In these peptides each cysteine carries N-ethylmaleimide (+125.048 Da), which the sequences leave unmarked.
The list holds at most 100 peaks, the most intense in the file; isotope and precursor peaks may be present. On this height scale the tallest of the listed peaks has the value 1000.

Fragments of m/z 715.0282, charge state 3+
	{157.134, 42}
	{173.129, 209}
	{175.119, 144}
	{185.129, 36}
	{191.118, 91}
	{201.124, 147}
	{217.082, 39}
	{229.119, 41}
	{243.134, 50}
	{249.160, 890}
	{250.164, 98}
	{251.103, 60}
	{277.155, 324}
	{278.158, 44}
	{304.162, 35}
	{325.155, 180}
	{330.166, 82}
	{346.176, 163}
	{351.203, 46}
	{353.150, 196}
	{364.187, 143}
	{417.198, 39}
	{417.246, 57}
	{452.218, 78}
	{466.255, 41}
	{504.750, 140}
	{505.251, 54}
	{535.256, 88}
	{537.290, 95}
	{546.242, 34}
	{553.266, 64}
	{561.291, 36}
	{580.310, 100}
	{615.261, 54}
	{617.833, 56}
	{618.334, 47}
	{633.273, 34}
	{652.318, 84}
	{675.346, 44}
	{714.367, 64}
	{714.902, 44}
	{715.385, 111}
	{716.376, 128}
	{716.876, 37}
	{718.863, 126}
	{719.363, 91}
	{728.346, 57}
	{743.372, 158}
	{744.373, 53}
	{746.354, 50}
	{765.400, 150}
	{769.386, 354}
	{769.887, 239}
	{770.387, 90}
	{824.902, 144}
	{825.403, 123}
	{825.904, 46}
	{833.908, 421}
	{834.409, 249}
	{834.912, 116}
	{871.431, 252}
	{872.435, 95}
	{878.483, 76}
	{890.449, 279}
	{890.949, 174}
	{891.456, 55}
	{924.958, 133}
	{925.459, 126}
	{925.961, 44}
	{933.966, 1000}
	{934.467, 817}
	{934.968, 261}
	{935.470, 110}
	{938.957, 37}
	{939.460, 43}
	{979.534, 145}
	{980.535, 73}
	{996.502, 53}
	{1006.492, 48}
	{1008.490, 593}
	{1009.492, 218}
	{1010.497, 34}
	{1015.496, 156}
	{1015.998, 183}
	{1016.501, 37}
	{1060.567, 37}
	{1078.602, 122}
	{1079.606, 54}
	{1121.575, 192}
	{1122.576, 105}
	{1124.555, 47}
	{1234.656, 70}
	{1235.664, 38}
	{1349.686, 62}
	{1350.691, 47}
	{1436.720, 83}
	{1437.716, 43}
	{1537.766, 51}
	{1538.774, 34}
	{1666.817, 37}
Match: LYSLETSDLIHQYYLER 99%
Mods: none | Monoisotopic mass: 2142.0633 Da | Share of listed intensity explained: 81% | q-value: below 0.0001 | From protein: Protein unc-13 homolog 4B (stac, Q9VBY8) | Protein positions: 963-979 | Protein's organism: Drosophila melanogaster | Stretches of unproven order: none
Peak assignments: internal SL-28 = 173.129, y1 = 175.119, internal SL = 201.124, internal DL = 229.119, internal LE = 243.134, a2 = 249.160, a2 M+1 = 250.164, internal YS = 251.103, b2 = 277.155, b2 M+1 = 278.158, y2 = 304.162, internal SLE = 330.166, b3-18 = 346.176, b3 = 364.187, internal TSDL = 417.198, y3 = 417.246, y7^2 = 504.750, y7^2 M+1 = 505.251, y8^2 = 561.291, y4 = 580.310, y9^2 = 617.833, y9^2 M+1 = 618.334, y10^2 = 675.346, y11^2 = 718.863, y11^2 M+1 = 719.363, y5 = 743.372, y5 M+1 = 744.373, y12^2 = 769.386, y12^2 M+1 = 769.887, y12^2 M+2 = 770.387, y13-18^2 = 824.902, y13-18^2 M+1 = 825.403, y13-18^2 M+2 = 825.904, y13^2 = 833.908, y13^2 M+1 = 834.409, y13^2 M+2 = 834.912, y6 = 871.431, y6 M+1 = 872.435, y14^2 = 890.449, y14^2 M+1 = 890.949, y14^2 M+2 = 891.456, y15-18^2 = 924.958, y15-18^2 M+1 = 925.459, y15-18^2 M+2 = 925.961, y15^2 = 933.966, y15^2 M+1 = 934.467, y15^2 M+2 = 934.968, y15^2 M+3 = 935.470, y16-18^2 = 1006.492, y7 = 1008.490, y7 M+1 = 1009.492, y7 M+2 = 1010.497, y16^2 = 1015.496, y16^2 M+1 = 1015.998, y16^2 M+2 = 1016.501, y8 = 1121.575, y8 M+1 = 1122.576, y9 = 1234.656, y9 M+1 = 1235.664, y10 = 1349.686, y10 M+1 = 1350.691, y11 = 1436.720, y11 M+1 = 1437.716, y12 = 1537.766, y12 M+1 = 1538.774, y13 = 1666.817

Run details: Sample species: Drosophila melanogaster. Sample conditions: strain: S2R+; material: cells; genotype: control knockdown (lacZ dsRNA). Proteolysis: trypsin. Acquisition: HCD on Q Exactive Plus.